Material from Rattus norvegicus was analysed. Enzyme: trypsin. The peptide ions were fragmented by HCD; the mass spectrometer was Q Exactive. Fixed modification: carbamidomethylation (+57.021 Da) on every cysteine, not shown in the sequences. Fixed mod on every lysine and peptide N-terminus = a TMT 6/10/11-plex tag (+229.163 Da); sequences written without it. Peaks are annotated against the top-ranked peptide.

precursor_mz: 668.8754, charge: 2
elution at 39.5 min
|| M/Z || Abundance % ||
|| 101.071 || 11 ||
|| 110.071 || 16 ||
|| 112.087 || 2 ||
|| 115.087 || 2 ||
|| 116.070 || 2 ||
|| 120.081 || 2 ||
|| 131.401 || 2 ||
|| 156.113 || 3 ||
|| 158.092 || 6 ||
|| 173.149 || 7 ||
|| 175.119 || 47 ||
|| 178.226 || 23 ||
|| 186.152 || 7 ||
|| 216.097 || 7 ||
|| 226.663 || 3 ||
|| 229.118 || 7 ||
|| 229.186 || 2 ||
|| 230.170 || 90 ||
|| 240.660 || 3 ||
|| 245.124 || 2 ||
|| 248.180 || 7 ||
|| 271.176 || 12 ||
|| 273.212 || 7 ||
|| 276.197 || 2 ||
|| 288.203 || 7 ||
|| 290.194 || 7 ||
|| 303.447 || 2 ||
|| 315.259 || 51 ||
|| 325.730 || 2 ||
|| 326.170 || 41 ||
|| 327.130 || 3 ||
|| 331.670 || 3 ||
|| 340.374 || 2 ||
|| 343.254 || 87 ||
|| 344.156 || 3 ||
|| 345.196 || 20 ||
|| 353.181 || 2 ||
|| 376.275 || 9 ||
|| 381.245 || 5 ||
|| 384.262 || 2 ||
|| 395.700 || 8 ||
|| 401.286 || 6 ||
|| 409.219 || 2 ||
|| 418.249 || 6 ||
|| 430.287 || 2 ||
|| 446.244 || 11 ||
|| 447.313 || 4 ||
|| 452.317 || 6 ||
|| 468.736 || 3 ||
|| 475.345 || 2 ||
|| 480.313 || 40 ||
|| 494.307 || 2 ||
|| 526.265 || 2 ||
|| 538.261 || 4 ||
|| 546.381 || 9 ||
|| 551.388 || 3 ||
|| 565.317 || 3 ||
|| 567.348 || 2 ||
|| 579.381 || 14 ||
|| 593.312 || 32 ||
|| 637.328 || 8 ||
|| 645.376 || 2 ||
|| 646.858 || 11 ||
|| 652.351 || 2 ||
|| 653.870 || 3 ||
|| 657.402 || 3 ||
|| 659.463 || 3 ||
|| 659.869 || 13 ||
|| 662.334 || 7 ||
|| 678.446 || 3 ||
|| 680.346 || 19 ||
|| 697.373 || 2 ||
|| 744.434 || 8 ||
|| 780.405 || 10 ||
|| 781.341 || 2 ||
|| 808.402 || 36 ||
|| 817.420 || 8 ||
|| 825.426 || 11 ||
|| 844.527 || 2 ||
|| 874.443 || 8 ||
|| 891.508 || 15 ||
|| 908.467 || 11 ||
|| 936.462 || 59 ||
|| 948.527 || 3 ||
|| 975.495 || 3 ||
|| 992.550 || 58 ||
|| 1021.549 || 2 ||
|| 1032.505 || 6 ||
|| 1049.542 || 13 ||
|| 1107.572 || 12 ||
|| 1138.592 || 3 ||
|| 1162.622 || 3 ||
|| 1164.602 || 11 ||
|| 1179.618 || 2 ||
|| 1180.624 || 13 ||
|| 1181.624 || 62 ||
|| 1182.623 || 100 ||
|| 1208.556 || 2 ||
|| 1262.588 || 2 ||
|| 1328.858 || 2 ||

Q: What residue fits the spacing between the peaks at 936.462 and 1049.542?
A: The gap amounts to 113.080; the matching residue is leucine or isoleucine (L/I) at residue mass 113.084.

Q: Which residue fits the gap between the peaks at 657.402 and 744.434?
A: The observed gap, 87.032, agrees with the residue mass of serine (S), 87.032.

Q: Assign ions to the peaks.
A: 175.12 -> y1 | 288.20 -> y2 | 401.29 -> y3 | 657.40 -> y5 | 744.43 -> y6 | 891.51 -> y7 | 992.55 -> y8 | 345.20 -> b1 | 446.24 -> b2 | 593.31 -> b3 | 680.35 -> b4 | 808.40 -> b5 | 936.46 -> b6 | 1049.54 -> b7 | 1162.62 -> b8 | 158.09 -> y1-NH3 | 271.18 -> y2-NH3 | 384.26 -> y3-NH3 | 662.33 -> b4-H2O | 418.25 -> a2 | 565.32 -> a3 | 652.35 -> a4 | 780.41 -> a5 | 908.47 -> a6 | 1021.55 -> a7 | 659.87 -> prec-H2O++ | 344.16 -> int(SQQ) | 101.07 -> Imm-Q | 112.09 -> Imm-R-NH3 | 120.08 -> Imm-F | 230.17 -> intact tag

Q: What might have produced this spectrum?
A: DTFSQQILR, confident

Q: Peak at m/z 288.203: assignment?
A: m/z 288.203 is y2: the last 2 residues (LR), charge 1+.